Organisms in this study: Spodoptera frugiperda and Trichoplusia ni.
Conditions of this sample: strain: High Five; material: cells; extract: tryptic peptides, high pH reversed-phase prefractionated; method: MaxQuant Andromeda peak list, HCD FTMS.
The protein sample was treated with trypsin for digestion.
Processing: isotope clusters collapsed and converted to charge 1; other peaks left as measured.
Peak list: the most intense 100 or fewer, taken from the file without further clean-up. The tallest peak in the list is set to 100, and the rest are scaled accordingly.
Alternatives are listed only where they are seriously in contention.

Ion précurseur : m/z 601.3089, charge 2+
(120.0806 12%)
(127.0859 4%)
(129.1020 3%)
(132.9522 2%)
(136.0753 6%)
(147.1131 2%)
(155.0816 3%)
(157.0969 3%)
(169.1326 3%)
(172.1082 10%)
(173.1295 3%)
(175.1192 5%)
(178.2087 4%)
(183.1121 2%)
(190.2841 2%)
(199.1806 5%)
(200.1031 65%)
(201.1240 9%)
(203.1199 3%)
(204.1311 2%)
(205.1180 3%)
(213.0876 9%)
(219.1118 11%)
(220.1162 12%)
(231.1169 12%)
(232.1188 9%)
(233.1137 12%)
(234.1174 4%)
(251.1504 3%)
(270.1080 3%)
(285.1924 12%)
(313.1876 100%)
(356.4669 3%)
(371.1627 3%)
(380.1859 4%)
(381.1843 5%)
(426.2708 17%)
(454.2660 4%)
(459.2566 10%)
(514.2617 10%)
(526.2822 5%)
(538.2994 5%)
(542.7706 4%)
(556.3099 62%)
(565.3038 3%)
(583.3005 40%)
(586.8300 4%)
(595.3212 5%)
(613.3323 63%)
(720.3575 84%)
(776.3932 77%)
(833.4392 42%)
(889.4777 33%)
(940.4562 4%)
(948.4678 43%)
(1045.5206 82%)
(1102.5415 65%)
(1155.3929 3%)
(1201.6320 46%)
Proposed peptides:
  VGPN[+0.9840]LHGFFGR 99%
Modifications: deamidation on N4
Elemental formula: C56H80N16O14
Calculated mass: 1200.6040 Da
Mass error: -0.6 ppm
Share of listed intensity explained: 36%
Bonds covered: 8 of 10
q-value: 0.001
Protein match: Cytochrome c (LOC113492628, A0A7E5VCH5)
Position in protein: 33-43
Species: Trichoplusia ni
Order taken from the database: F8-G10
Peak annotations:
* 120.0806 = immonium F
* 129.1020 = a2
* 157.0969 = b2
* 175.1192 = y1
* 270.1080 = GPN[+0.9840] internal
* 526.2822 = y4
* 583.3005 = y5
* 720.3575 = y6
* 833.4392 = y7
* 948.4678 = y8
* 1045.5206 = y9
* 1102.5415 = y10